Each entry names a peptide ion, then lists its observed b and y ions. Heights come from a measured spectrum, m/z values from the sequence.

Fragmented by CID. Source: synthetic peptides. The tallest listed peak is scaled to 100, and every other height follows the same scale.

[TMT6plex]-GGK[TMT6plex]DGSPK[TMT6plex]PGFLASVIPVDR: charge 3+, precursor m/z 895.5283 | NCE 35
344.213	1	b2
408.753	9	b4++
480.779	3	b6++
485.290	1	y9++
486.267	9	y4
529.306	2	b7++
587.335	1	y11++
599.351	5	y5
635.861	3	y12++
698.420	5	y6
701.471	2	b3
707.935	40	b8++
756.461	3	b9++
784.972	7	b10++
785.452	8	y7
814.490	3	y13++
816.498	39	b4
856.489	14	y8
858.506	36	b11++
863.017	90	y14++
873.519	100	b5
906.533	3	y15++
915.048	8	b12++
935.043	47	y16++
950.567	11	b13++
960.551	9	b6
969.573	7	y9
992.557	4	y17++
994.083	9	b14++
1043.617	20	b15++
1057.604	1	b7
1100.159	31	b16++
1116.641	3	y10
1148.685	2	b17++
1171.186	2	y18++
1173.663	4	y11
1198.219	2	b18++
1199.697	3	y19++
1255.733	63	b19++
1270.715	28	y12
1414.862	7	b8
1725.026	2	y14
1869.080	5	y16

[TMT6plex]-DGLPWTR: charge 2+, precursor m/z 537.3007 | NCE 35
175.119	15	y1
276.167	2	y2
345.197	34	b1
402.219	15	b2
462.246	1	y3
515.303	100	b3
559.299	26	y4
612.355	7	b4
672.383	4	y5
729.404	61	y6
798.435	29	b5
899.482	19	b6

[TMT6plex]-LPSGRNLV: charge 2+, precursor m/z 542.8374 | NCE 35
343.254	36	b1
370.734	11	b5++
371.714	1	y7++
427.756	13	b6++
484.298	11	b7++
527.339	3	b3
558.336	1	y5
584.361	3	b4
645.368	2	y6
742.421	100	y7

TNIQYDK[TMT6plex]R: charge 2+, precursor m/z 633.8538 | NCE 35
216.098	10	b2
329.182	7	b3
405.737	3	y4++
457.241	6	b4
469.766	4	y5++
526.309	15	y6++
532.377	100	y2
546.798	7	b7++
583.330	8	y7++
647.404	4	y3
735.331	23	b6
810.467	5	y4
938.526	4	y5
1051.610	2	y6
1092.589	6	b7

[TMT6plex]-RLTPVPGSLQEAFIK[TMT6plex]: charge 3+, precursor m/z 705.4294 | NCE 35
376.276	47	y1
386.271	2	b1
398.766	11	b5++
447.292	3	b6++
475.803	3	b7++
482.787	1	y6++
489.360	53	y2
499.355	2	b2
519.319	17	b8++
575.861	29	b9++
582.845	2	y8++
600.403	6	b3
636.428	58	y3
639.890	80	b10++
659.882	42	y10++
697.456	2	b4
709.416	1	y11++
739.930	100	b12++
757.943	3	y12++
796.524	38	b5
808.466	3	y13++
813.464	70	b13++
836.508	29	y5
870.006	42	b14++
950.598	2	b7
964.567	11	y6
1037.630	6	b8
1077.651	2	y7
1150.715	9	b9
1278.773	2	b10
1318.757	4	y10
1478.853	1	b12

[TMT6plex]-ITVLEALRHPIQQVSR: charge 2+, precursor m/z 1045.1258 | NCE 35
343.254	23	b1
444.302	2	b2
489.278	36	y4
543.370	81	b3
617.337	38	y5
730.421	47	y6
827.473	100	y7
856.534	1	b6
874.002	2	y15++
914.554	1	b14++
958.070	6	b15++
969.618	2	b7
1262.778	42	b9
1359.831	43	b10
1472.915	24	b11
1546.881	31	y13
1600.974	21	b12
1746.997	21	y15
1915.133	4	b15

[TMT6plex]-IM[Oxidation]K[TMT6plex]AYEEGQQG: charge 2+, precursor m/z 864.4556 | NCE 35
332.156	1	y3
343.254	5	b1
389.178	3	y4
490.290	4	b2
518.221	3	y5
605.849	19	b6++
619.814	2	y9++
647.263	4	y6
670.370	53	b7++
693.332	13	y10++
698.881	20	b8++
762.910	78	b9++
810.326	5	y7
826.940	100	b10++
847.548	66	b3
918.585	6	b4
1081.648	6	b5
1210.691	6	b6
1238.621	4	y9
1339.733	3	b7
1385.657	2	y10
1396.755	2	b8
1524.813	3	b9

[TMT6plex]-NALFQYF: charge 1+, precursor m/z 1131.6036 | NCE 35
344.213	8	b1
415.250	20	b2
528.334	41	b3
675.403	48	b4
803.461	100	b5
966.525	92	b6

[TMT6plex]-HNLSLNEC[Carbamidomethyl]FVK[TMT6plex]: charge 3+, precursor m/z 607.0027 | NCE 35
297.682	3	b3++
311.710	2	y3++
341.198	5	b4++
367.229	1	b1
376.276	100	y1
391.725	14	y4++
397.740	4	b5++
454.761	27	b6++
456.247	12	y5++
475.344	92	y2
481.272	3	b2
513.268	13	y6++
519.282	63	b7++
569.810	8	y7++
594.356	11	b3
599.298	56	b8++
613.326	6	y8++
622.413	62	y3
669.868	1	y9++
672.832	92	b9++
681.388	10	b4
722.366	88	b10++
782.443	28	y4
794.472	23	b5
908.515	9	b6
911.486	5	y5
1025.529	4	y6
1037.558	9	b7
1197.588	1	b8

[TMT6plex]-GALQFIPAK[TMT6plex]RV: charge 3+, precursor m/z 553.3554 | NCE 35
274.187	2	y2
287.192	4	b1
316.226	2	y3++
351.745	2	y4++
358.229	14	b2
400.271	42	y5++
456.813	13	y6++
471.313	30	b3
530.347	10	y7++
594.377	14	y8++
599.371	98	b4
631.445	2	y3
650.919	17	y9++
686.437	12	y10++
692.939	21	b9++
702.482	39	y4
746.440	100	b5
799.535	98	y5
859.524	31	b6
912.619	7	y6
1059.688	6	y7
1187.746	2	y8

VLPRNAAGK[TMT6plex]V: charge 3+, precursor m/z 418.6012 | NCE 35
213.160	9	b2
361.719	3	b7++
394.745	5	y6++
521.322	100	y8++
532.366	3	y3
568.859	2	b9++